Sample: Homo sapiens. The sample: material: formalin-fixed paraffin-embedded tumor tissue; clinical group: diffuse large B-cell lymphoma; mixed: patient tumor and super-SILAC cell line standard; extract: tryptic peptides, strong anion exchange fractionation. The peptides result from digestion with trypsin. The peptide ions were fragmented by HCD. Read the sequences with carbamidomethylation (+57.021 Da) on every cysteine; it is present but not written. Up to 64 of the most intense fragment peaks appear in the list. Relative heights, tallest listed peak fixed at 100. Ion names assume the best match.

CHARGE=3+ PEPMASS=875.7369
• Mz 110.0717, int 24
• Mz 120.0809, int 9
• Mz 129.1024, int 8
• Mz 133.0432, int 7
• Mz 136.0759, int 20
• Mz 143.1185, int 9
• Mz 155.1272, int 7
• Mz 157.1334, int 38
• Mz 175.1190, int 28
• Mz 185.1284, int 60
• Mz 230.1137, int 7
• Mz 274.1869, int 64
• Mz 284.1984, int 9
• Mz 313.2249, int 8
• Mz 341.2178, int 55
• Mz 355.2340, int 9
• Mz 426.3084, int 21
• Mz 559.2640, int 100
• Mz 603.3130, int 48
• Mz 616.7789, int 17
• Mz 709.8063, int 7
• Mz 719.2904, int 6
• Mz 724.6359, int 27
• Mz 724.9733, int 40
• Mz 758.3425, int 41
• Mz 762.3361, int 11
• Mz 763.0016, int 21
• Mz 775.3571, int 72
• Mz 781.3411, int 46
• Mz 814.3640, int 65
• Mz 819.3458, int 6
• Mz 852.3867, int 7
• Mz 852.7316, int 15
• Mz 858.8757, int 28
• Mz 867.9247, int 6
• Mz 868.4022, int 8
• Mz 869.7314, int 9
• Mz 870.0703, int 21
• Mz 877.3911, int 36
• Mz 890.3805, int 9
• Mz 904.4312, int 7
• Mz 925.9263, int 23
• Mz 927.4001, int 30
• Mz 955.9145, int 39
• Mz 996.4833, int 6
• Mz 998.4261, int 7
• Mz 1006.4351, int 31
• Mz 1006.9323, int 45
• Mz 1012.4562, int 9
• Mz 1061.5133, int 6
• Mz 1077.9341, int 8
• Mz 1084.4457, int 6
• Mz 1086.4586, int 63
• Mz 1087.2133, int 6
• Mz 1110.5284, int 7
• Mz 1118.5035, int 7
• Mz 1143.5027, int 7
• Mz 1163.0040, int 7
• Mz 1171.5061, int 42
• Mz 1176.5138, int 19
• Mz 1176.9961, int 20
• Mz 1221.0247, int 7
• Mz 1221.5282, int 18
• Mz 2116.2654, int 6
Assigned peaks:
- y1+ +R, 175.12
- y2+ +V, 274.19
- y5+ +AEE, 603.31
- y7+ +GD, 775.36
- y8+ +D, 890.38
- y10++ +AR, 559.26
- y11++ +D, 616.78
- y13++ +GE, 709.81
- y14++ +P, 758.34
- y16++ +SN, 858.88
- y17++ +H, 927.40
- y18++ +G, 955.91
- y19++ +T, 1006.44
- y20++ +C, 1086.46
- y22++ +GI, 1171.51
- y22+++, 781.34
- y23++ +V, 1221.02
- y23+++, 814.36
- b2+ +AL, 185.13
- b3+ +V, 284.20
- b4+ +G, 341.22
- b10+, 996.48
- b11+ +N, 1110.53
- b17++, 868.40
- b18++ +D, 925.93
- b23++, 1176.51
- y20-NH3++, 1077.93
- y22-NH3++, 1163.00
- a2+, 157.13
- a4+, 313.22
- prec-H2O+++, 869.73
- prec-NH3+++, 870.07
- imm H, 110.07
- imm C(cam), 133.04
- y19++ isotope, 1006.93
- y23++ isotope, 1221.53
Call: ALVGICTGHSNPGEDARDGDAEEVR
Reliability: 0.99
PTMs: only the fixed ones
Calculated monoisotopic mass: 2624.1885 Da
Precursor error: +0.1 ppm
Intensity explained: 76%
Cleavages seen: 18 of 24
Protein match: Raftlin (RFTN1, Q14699)
Position in protein: 546-570
Organism: Homo sapiens
Neutral mass: 2624.189 Da